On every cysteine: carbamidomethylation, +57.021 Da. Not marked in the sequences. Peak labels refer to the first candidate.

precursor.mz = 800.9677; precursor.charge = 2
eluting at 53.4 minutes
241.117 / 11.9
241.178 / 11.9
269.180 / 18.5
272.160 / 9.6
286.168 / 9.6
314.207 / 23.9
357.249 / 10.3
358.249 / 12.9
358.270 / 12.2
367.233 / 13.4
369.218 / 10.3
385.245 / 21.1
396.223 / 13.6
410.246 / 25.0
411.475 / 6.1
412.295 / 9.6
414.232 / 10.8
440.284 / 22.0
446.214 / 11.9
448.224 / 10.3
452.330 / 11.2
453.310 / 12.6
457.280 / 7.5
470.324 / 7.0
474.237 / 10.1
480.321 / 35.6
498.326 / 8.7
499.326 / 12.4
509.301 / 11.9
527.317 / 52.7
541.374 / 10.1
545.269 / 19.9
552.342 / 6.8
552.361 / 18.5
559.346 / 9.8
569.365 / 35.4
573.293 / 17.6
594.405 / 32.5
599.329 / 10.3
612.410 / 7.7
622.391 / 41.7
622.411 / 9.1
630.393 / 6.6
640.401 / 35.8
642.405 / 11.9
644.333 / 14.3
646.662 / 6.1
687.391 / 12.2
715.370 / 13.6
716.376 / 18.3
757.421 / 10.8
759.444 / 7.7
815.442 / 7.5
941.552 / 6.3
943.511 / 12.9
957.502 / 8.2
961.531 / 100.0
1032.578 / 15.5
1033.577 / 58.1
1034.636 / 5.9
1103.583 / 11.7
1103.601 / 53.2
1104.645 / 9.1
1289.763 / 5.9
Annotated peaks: 314.21 = b3+, 357.25 = a4+, 367.23 = b4-H2O+, 385.25 = b4+, 474.24 = PYAAA internal, 480.32 = b5-H2O+, 498.33 = b5+, 541.37 = a6+, 559.35 = y5+, 569.37 = b6+, 612.41 = a7+, 622.39 = b7-H2O+, 630.39 = y6+, 640.40 = b7+, 943.51 = y9-H2O+, 961.53 = y9+, 1032.58 = y10+, 1103.60 = y11+
Peptide: TVLAIAAPYAAAVLEK (90%)
Modifications: none; Molecular formula: C75H125N17O21; Share of listed intensity explained: 41%; Cleavages seen: 7 of 15; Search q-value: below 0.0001; From protein: Protein-L-isoaspartate O-methyltransferase (CCNA_01378, A0A0H3C774); Residues: 82-97; Observed mass: 1599.921 Da; Peptide ends: one end was not made by the enzyme

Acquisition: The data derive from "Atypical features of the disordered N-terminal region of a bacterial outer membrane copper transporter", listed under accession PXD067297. Species sampled: Caulobacter vibrioides NA1000. The sample: strain: NA1000; medium: PYE. Protease: trypsin. Run on timsTOF Pro.